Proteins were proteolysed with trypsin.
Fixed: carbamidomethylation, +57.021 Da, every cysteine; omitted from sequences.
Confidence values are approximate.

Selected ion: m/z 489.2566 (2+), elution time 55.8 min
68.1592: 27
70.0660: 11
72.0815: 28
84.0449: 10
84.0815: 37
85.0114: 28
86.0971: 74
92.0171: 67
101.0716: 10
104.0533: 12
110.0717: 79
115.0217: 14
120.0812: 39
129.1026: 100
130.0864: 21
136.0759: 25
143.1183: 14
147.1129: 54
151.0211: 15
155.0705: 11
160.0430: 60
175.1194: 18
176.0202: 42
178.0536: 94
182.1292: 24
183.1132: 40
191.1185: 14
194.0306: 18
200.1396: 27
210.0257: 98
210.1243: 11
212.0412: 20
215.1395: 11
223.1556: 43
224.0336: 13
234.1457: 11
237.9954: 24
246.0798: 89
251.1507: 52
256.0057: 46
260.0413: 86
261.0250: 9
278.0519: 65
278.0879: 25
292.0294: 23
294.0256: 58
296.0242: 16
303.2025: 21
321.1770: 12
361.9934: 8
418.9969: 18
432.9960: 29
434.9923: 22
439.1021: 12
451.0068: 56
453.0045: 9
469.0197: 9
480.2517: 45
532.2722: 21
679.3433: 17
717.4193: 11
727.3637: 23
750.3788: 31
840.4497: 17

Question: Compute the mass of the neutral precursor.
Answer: 976.499 Da, the result of (m/z minus 1.00728) times 2.

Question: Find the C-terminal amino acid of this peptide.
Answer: Lysine [K].

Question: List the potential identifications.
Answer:
* HLTGTFSSK [confident, 99%]

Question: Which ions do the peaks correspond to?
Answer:
mz,ion
129.1026,y1-18
110.0717,Imm-H
86.0971,Imm-L/I
147.1129,y1
251.1507,b2
480.2517,precursor-18^2+
223.1556,a2
120.0812,Imm-F
84.0815,Imm-K-17
727.3637,y7
130.0864,y1-17
840.4497,y8
321.1770,y3
234.1457,y2

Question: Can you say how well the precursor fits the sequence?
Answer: Against the calculated m/z of 489.2562, the error is +0.9 ppm.